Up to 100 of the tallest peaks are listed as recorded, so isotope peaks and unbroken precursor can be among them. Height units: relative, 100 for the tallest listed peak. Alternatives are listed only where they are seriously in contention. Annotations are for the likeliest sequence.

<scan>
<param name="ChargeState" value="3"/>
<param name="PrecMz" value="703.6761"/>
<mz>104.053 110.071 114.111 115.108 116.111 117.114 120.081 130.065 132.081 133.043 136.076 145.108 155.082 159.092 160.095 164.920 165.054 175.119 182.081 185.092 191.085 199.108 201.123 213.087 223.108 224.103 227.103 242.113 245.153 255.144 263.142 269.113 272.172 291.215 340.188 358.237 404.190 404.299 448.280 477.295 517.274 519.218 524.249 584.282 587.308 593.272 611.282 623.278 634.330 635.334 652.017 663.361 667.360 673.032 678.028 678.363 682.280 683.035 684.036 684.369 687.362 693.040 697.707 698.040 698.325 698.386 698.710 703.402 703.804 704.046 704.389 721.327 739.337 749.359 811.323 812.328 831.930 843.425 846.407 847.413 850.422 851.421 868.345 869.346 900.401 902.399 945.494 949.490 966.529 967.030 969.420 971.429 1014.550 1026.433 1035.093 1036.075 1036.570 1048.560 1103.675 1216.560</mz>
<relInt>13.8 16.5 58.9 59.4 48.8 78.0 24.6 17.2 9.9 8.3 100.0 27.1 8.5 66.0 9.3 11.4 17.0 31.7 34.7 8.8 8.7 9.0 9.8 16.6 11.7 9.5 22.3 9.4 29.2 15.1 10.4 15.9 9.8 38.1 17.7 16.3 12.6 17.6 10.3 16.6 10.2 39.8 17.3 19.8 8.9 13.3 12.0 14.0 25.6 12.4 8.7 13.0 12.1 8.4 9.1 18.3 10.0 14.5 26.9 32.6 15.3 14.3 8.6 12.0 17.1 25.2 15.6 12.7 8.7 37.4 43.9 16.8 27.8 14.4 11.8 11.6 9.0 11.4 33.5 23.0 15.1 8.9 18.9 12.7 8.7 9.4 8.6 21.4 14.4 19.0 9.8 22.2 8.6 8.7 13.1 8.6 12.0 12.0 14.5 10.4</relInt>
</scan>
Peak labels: y1 +Y 182.08 | y2 +S 269.11 | y6 667.36 | b3 +[+144.1021]-SYE 524.25 | b4 +S 611.28 | b5 +Q 739.34 | b6 +Y 902.40 | b9 +SIN 1216.56 | b4-18 593.27 | b5-18 721.33 | b7-18 971.43 | immonium Y 136.08 | whole tag 145.11 | reporter ion 114.11 | reporter ion 115.11 | reporter ion 116.11 | reporter ion 117.11
Proposed sequence: [+144.1021]-SYESQYSINPELATLSY
Probability: 0.99
Formula: C92[13C]3H141N20[15N]O33; Theoretical neutral mass: 2108.0072 Da; Error: -0.3 ppm; Explained intensity: 30%; Cleavages seen: 8 of 16; Protein's organism: Mus musculus; Measured neutral mass: 2108.006 Da

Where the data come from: organism=Mus musculus. Digestion protease: trypsin. The instrument was Q Exactive.